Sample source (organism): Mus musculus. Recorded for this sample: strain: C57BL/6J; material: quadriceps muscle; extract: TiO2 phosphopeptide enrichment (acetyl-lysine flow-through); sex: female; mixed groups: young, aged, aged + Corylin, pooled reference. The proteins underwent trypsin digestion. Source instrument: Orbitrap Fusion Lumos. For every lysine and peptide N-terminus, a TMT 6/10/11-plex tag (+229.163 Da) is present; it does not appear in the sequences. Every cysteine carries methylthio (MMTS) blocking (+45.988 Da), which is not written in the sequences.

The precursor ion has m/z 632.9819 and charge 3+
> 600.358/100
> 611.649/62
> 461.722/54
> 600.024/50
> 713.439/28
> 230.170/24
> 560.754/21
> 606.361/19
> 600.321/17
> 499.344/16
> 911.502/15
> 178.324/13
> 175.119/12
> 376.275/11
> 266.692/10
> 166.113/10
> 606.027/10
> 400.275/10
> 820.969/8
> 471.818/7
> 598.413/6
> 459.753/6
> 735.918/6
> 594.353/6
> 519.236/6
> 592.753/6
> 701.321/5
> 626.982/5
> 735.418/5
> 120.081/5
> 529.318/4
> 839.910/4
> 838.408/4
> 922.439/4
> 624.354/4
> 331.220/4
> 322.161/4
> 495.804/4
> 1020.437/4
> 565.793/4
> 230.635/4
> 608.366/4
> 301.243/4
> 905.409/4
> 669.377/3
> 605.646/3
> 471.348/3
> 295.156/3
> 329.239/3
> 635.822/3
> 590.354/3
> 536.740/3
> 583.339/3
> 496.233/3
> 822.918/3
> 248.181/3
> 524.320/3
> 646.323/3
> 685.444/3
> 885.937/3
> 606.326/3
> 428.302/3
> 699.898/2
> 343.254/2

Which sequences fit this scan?
GLVVDM(ox)N(deam)GFEEERR
Confidence: almost certain, 99%

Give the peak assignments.
  611.649 prec-64^3
  461.722 y7^2
  713.439 b5
  230.170 tag ion
  560.754 y9-64^2
  499.344 b3
  911.502 b7-64
  175.119 y1
  166.113 y2^2
  400.275 b2
  598.413 b4
  519.236 y8^2
  592.753 y9^2
  701.321 y5-17
  626.982 prec-18^3
  120.081 Imm-F
  922.439 y7
  331.220 y2
  1020.437 y8-17
  230.635 y3^2
  905.409 y7-17
  471.348 a3
  295.156 y4^2
  685.444 a5

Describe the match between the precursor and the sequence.
The calculated m/z equals 632.9823; accordingly, the error equals -0.6 ppm.

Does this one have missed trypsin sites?
1 in total, after R13.